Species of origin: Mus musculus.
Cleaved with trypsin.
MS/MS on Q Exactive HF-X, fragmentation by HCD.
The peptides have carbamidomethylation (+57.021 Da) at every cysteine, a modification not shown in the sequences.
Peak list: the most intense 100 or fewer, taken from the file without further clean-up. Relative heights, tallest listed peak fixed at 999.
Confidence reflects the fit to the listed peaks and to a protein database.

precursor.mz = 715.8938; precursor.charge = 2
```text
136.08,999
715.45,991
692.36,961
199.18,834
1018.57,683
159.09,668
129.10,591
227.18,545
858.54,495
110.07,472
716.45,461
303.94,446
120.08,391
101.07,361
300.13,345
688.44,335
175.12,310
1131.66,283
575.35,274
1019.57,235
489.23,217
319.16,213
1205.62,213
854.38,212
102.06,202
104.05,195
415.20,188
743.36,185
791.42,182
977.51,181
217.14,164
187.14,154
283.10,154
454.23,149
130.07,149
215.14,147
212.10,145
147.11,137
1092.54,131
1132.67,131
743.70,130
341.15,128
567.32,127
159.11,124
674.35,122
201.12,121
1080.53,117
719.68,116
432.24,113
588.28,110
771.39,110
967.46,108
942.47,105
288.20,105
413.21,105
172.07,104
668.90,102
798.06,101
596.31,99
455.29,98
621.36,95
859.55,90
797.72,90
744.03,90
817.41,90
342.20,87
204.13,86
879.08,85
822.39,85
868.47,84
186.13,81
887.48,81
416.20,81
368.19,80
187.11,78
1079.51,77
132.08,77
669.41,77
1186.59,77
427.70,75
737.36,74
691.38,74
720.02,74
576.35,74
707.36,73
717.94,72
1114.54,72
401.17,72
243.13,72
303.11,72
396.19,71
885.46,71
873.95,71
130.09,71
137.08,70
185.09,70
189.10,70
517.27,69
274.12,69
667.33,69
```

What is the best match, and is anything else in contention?
GNQLCGLISSIIR [99%]

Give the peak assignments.
mz,ion
101.07,immonium Q
172.07,b2
175.12,y1
283.10,b3-NH3
288.20,y2
300.13,b3
396.19,b4-NH3
413.21,b4
575.35,y5
621.36,y11-H2O 2+
688.44,y6
858.54,y8
859.55,y8 isotope
1018.57,y9
1019.57,y9 isotope
1131.66,y10
1132.67,y10 isotope

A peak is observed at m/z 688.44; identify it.
At m/z 688.44 the ion is y6, which denotes the last 6 residues (ISSIIR), charge 1+.